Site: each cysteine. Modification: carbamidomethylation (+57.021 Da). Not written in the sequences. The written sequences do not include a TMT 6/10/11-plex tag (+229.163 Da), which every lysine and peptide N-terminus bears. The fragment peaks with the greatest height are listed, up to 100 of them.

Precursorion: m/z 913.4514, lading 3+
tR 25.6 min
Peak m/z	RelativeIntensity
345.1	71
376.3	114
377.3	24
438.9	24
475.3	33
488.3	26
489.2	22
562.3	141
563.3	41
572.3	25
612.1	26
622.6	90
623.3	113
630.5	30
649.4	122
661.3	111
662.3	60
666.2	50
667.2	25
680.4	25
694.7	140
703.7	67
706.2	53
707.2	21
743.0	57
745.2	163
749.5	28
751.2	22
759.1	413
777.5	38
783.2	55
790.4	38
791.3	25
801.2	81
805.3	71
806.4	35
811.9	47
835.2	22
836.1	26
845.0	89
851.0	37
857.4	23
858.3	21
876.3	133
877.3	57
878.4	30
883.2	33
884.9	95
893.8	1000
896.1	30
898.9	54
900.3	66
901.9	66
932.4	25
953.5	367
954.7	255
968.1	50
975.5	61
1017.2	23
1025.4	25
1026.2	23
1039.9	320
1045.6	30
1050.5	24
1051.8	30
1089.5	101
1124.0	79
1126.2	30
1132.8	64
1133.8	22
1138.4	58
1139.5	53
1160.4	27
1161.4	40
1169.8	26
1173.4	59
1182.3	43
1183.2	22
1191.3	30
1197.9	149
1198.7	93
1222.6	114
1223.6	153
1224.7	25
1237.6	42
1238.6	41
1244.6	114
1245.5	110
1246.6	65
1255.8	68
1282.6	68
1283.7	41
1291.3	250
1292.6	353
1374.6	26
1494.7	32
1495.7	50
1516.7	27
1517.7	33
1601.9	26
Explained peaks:
345.1 b1
376.3 y1
377.3 y1 M+1
475.3 y2
562.3 y3
649.4 b4
661.3 y4
662.3 y4 M+1
706.2 b5
707.2 b5 M+1
759.1 b12++
790.4 y5
791.3 y5 M+1
801.2 y12++
805.3 b6
806.4 b6 M+1
876.3 b7
877.3 b7 M+1
893.8 b15++
953.5 y6
954.7 y6 M+1
1017.2 y16++
1039.9 b17++
1045.6 y17++
1050.5 y7-H2O
1138.4 b9
1139.5 b9 M+1
1197.9 y20++
1222.6 y9
1237.6 b10
1516.7 b12
Potential peptides:
* DGSCGVAYVVQEPGDYEVSVK and a sodium ion in place of a proton (+21.982 Da), position not fixed by the fragments, probable
Source protein: Filamin-A (FLNA, P21333)
Precursor neutral mass: 2737.332 Da

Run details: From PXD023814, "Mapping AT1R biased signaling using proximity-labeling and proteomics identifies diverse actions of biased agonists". Material from Homo sapiens was analysed. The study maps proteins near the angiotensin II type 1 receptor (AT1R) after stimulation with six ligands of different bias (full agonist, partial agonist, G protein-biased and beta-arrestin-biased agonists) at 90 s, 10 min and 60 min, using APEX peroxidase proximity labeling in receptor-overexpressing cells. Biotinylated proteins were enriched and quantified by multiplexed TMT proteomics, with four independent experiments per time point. The sample: material: cells (streptavidin-enriched proximity-labeled proteins); genotype: doxycycline-inducible AT1R-APEX overexpression; extract: biotin-streptavidin enrichment; method: TMT multiplexed labeling, Orbitrap. Cleaved with trypsin. Fragment ions were generated by CID. Fragment masses are of low resolution, good to about 0.5 m/z.